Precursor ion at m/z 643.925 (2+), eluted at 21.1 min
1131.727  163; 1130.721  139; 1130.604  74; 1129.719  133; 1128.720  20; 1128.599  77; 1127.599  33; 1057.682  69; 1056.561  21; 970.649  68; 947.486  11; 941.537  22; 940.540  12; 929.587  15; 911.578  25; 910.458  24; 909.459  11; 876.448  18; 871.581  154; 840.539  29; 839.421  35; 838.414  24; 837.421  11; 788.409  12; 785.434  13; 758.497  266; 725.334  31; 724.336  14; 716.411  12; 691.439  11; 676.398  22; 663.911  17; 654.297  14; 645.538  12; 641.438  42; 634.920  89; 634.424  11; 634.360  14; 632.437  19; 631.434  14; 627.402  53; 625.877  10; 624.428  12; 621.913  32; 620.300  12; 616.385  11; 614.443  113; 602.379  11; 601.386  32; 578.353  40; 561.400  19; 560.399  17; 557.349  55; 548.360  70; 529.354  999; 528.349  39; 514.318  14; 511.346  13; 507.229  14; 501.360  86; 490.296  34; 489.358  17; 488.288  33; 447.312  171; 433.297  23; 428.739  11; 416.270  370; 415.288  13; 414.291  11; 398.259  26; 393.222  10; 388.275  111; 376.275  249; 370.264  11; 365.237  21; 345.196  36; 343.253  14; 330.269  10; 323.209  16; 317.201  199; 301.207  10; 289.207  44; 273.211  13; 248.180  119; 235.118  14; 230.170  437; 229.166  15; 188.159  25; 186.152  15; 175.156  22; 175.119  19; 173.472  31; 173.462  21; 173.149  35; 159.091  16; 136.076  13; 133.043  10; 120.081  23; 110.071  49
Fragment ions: [(376.275, "y1"), (447.312, "y2"), (548.360, "y3"), (323.209, "y4++"), (758.497, "y5"), (871.581, "y6"), (970.649, "y7"), (317.201, "b1"), (416.270, "b2"), (529.354, "b3"), (840.539, "b6"), (911.578, "b7"), (627.402, "y4-H2O"), (398.259, "b2-H2O"), (511.346, "b3-H2O"), (624.428, "b4-H2O"), (289.207, "a1"), (388.275, "a2"), (501.360, "a3"), (634.920, "precursor-H2O++"), (230.170, "tag ion")]
Ranked matches:
- (tmt)-SVLIPTAK(tmt), 0.99
Modified residues: a TMT 6/10/11-plex tag on the N-terminus and a TMT 6/10/11-plex tag on K8
Theoretical neutral mass: 1285.8375 Da
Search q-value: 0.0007
Source protein: Large ribosomal subunit protein mL45 (CTHT_0011970, G0S113)
Taxon: Chaetomium thermophilum

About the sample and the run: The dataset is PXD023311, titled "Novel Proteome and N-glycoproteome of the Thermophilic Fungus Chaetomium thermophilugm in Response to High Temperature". The sample comes from Thermochaetoides thermophila. The sample: strain: CGMCC 3.17990; material: mycelium; medium: CCM medium; time: 3 days growth; temperature: 30, 50 and 55 °C mixed in one TMT set; fraction: 8. The digestion used trypsin. The peptide ions were fragmented by HCD; the mass spectrometer was Q Exactive Plus.